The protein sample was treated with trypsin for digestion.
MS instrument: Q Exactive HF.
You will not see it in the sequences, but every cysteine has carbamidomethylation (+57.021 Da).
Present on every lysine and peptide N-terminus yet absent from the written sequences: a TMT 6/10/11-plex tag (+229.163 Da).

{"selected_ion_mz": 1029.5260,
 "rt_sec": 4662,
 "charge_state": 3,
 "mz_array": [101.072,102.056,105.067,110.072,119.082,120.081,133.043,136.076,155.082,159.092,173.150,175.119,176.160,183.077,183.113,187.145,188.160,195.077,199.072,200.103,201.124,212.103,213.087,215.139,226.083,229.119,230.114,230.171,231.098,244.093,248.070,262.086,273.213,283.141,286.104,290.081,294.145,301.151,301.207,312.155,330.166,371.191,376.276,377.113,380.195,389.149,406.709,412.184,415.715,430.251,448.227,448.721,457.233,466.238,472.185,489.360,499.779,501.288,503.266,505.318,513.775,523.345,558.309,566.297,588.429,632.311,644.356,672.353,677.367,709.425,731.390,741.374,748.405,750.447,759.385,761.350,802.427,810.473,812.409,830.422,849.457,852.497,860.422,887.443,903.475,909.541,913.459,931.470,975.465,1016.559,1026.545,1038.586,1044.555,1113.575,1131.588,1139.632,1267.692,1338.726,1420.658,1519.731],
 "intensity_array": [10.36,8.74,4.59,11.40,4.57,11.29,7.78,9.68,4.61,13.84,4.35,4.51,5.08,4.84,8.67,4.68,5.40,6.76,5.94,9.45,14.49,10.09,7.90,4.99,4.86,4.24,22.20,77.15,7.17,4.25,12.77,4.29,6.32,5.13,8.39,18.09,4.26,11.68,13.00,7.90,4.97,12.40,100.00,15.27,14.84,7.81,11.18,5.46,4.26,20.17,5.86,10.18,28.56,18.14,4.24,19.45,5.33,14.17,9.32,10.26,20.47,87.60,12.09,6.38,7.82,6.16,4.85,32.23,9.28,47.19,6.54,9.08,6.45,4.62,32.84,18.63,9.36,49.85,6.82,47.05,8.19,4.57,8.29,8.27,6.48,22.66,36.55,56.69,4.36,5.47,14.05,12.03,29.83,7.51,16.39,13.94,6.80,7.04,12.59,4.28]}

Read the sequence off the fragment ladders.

Precursor m/z 1029.5260 at 3+ works out to 3085.556 Da neutral mass.

y ladder, starting at 19.018 for water plus a proton, read from the C-terminus:
y1 376.276: +357.258 = K(+229.16)
y2 523.345: +147.069 = F
y3 709.425: +186.080 = W
y4 810.473: +101.048 = T
y5 909.541: +99.068 = V
y6 1038.586: +129.045 = E
y7 1139.632: +101.046 = T
y8 1267.692: +128.060 = Q
y9 1338.726: +71.034 = A
The last y ion falls 1747.84 short of MH+, which corresponds to an unresolved gap

b ions: N-terminus first, starting mass one proton (1.007):
b1 301.207: +300.200 = A with the terminal +229.16
b2 430.251: +129.044 = E
b3 501.288: +71.037 = A
b4 558.309: +57.021 = G
b5 672.353: +114.044 = N
b6 759.385: +87.032 = S
b7 830.422: +71.037 = A
b8 931.470: +101.048 = T
b9 1044.555: +113.085 = L/I
b10 1131.588: +87.033 = S
b12 1420.658: +289.070 = a gap, perhaps C(+57.02) + E
b13 1519.731: +99.073 = V

Between the cleavages of b 1519.731 and y 1338.726, by the precursor mass: 229.11 = a gap, perhaps Q + T

Combined: AEAGNSATLS[gap 289.070]V[gap 229.11]AQTEVTWFK. These steps give only the mass of each gap. Mass does not tell L from I, so L stands for either.

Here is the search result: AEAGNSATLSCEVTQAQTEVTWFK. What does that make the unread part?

The gap of 289.070 is C[Carbamidomethyl]E, calculated 289.073.
The gap of 229.11 is TQ, calculated 229.106.
The whole peptide comes to 3085.543 Da, against 3085.556 measured.

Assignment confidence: 99%
Fragment assignments:
101.072: imm Q
102.056: imm E
120.081: imm F
133.043: imm C(cam)
159.092: imm W
183.113: int(LS-H2O)
187.145: int(TL-CO)
200.103: int(QA)
201.124: int(LS)
212.103: int(TQ-H2O)
213.087: int(TE-H2O)
215.139: int(TL)
229.119: int(EV)
230.114: int(TQ)
230.171: whole tag
231.098: int(TE)
248.070: int(SC)
262.086: int(CE-CO)
273.213: a1
283.141: int(TQA-H2O)
290.081: int(CE)
301.151: int(TQA)
301.207: b1
312.155: int(EVT-H2O)
330.166: int(EVT)
376.276: y1
377.113: int(SCE)
389.149: int(CEV)
430.251: b2
501.288: b3
523.345: y2
558.309: b4
644.356: a5
672.353: b5
709.425: y3
731.390: a6
741.374: b6-H2O
759.385: b6
802.427: a7
810.473: y4
812.409: b7-H2O
830.422: b7
903.475: a8
909.541: y5
913.459: b8-H2O
931.470: b8
1016.559: a9
1026.545: b9-H2O
1038.586: y6
1044.555: b9
1113.575: b10-H2O
1131.588: b10
1139.632: y7
1267.692: y8
1338.726: y9
1420.658: b12
1519.731: b13